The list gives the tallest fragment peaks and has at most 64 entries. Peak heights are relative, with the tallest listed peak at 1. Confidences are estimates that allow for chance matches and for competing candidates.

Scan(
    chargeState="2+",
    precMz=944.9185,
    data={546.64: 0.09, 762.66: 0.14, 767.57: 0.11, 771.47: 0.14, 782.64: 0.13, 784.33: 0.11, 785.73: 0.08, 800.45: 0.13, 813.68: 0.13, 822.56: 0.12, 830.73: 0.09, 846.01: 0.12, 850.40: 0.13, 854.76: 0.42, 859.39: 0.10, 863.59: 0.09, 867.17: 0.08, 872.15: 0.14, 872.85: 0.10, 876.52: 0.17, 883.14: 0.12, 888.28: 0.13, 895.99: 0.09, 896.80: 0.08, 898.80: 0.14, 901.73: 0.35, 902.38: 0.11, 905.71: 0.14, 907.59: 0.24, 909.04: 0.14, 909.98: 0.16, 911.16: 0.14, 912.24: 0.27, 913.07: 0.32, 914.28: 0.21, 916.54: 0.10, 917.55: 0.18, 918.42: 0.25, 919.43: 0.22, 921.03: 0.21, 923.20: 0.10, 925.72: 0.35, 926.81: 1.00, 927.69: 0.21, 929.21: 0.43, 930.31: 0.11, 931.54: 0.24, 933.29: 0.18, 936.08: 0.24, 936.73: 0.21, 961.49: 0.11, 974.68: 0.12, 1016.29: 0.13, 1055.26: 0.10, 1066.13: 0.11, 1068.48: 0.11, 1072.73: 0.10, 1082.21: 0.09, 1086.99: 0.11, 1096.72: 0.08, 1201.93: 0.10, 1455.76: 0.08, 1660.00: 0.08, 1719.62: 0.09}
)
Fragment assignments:
ion	m/z
y7	925.72
y8 +F	1072.73
b12-NH3	1455.76
p-H2O++	936.08
Proposed peptides:
#1 QTTQNDEFYSEEEIR (90%)
Modifications: none
Chemical formula: C79H117N21O33
Precursor error: +5.4 ppm
Intensity explained: 7%
Order taken from the database: Q1-E7, Y9-R15

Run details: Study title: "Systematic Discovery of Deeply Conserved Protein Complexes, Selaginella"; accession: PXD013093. The sample was sourced from Selaginella moellendorffii. Native extract in Tris/NaCl/NP40 buffer; SEC or triple-column ion exchange (PolyWax, PolyWax, PolyCAT) HPLC fractionation; SP3 or ultrafiltration buffer exchange, reduction/alkylation, trypsin digest, C18 desalting; 75 min data-dependent LC-MS/MS on Orbitrap Fusion/Lumos. Sample conditions: run type: fraction series; material: green tissue; extract: native protein extract, size exclusion chromatography; fraction: SEC fraction 04. Peptides were produced with trypsin as the protease. Instrument for these spectra: Orbitrap Fusion Lumos. The fragment scans are low resolution (about ±0.5 m/z).